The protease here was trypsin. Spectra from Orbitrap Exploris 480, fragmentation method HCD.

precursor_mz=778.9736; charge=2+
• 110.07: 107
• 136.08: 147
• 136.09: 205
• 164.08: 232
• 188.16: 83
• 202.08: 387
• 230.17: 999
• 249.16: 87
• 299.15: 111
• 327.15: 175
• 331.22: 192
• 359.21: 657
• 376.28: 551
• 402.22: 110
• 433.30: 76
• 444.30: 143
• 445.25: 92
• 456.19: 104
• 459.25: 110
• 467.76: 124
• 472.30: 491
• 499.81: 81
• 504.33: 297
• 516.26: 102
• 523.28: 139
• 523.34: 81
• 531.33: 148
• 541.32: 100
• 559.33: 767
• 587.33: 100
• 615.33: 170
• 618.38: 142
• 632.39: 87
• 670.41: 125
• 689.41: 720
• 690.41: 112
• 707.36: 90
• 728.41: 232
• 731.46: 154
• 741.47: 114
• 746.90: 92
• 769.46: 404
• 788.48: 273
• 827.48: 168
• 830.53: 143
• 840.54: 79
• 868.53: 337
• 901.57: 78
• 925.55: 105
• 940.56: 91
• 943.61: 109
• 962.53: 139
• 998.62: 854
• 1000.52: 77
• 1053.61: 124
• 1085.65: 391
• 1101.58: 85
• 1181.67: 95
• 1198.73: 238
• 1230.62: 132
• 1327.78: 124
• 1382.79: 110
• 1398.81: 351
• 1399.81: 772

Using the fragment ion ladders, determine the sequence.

For the precursor at m/z 778.9736 in charge state 2+, the neutral mass is 1555.933 Da.

y fragments, read from the C-terminus, starting with one water and one proton (19.018):
y1 376.28: +357.26 = K(+229.16)
y2 504.33: +128.05 = Q
y3 632.39: +128.06 = Q
y4 689.41: +57.02 = G
y5 788.48: +99.07 = V
y6 901.57: +113.09 = L/I
y7 998.62: +97.05 = P
y8 1085.65: +87.03 = S
y9 1198.73: +113.08 = L/I
Gap from the last y ion to MH+: 358.21 = E with the terminal +229.16

b series, N-terminal end first, starting from the mass of a proton (1.007):
b1 359.21: +358.20 = E with the terminal +229.16
b2 472.30: +113.09 = L/I
b3 559.33: +87.03 = S
b5 769.46: +210.13 = a gap consistent with L/I + P
b6 868.53: +99.07 = V
b7 925.55: +57.02 = G
b8 1053.61: +128.06 = Q
b9 1181.67: +128.06 = Q
Subtracting water and the last b ion from MH+: 357.26 = K(+229.16)

Assigned peptide (tmt)-ELSPLVGQQK(tmt), theoretical mass 1555.934 Da. The mass differences alone cannot distinguish L from I.

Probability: 99%
Explained peaks: 376.28 -> y(1) | 504.33 -> y(2) | 632.39 -> y(3) | 689.41 -> y(4) | 788.48 -> y(5) | 901.57 -> y(6) | 998.62 -> y(7) | 499.81 -> y(7)^2 | 1085.65 -> y(8) | 1198.73 -> y(9) | 359.21 -> b(1) | 472.30 -> b(2) | 559.33 -> b(3) | 769.46 -> b(5) | 868.53 -> b(6) | 925.55 -> b(7) | 1053.61 -> b(8) | 1181.67 -> b(9) | 541.32 -> b(3)-H2O | 331.22 -> a(1) | 444.30 -> a(2) | 531.33 -> a(3) | 741.47 -> a(5) | 230.17 -> intact tag